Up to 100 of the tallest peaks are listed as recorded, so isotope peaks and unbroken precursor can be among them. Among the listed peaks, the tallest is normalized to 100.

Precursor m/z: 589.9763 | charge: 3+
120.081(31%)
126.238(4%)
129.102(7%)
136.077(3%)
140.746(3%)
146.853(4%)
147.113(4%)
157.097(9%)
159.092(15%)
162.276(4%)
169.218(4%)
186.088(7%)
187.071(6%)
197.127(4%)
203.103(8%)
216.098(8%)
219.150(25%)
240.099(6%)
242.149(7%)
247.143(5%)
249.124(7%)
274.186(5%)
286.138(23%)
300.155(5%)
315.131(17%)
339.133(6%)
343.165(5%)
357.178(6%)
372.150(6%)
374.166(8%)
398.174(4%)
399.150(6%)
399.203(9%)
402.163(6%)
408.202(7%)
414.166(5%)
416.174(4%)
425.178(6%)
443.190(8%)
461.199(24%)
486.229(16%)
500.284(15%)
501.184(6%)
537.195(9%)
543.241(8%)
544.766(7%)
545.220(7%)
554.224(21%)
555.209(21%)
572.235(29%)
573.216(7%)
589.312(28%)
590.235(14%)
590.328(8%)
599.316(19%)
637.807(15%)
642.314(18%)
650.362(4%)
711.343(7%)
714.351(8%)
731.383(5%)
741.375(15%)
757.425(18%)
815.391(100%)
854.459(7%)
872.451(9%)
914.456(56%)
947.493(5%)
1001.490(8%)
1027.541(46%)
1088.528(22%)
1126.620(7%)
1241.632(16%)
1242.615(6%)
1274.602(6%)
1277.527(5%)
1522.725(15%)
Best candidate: VGEIQDVLVTDISHDK (99%)
Calculated monoisotopic mass: 1766.9050 Da; Intensity explained: 42%; Cleavages seen: 12 of 15; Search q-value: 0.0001; Precursor neutral mass: 1766.907 Da; Order not fixed by the main ion series: V1-G2, I4-Q5, H14-D15
Interpreted peaks:
815.391 → y7
914.456 → y8
1027.541 → y9
286.138 → b3
599.316 → y5
642.314 → b6
1241.632 → y11
486.229 → y4
741.375 → b7
157.097 → b2
399.203 → y3
714.351 → y6
854.459 → b8
408.202 → y7^2+
242.149 → internal-IQ
1126.620 → y10
129.102 → a2
357.178 → internal-IQD
187.071 → internal-GE
343.165 → internal-QDV
300.155 → y5^2+
147.113 → y1

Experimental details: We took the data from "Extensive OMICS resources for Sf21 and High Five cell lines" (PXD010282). The study covers Spodoptera frugiperda and Trichoplusia ni. Experimental condition: strain: High Five; material: cells; extract: tryptic peptides, high pH reversed-phase prefractionated; method: MaxQuant Andromeda peak list, HCD FTMS. Protease used: trypsin. Processing: isotope clusters collapsed and converted to charge 1; other peaks left as measured.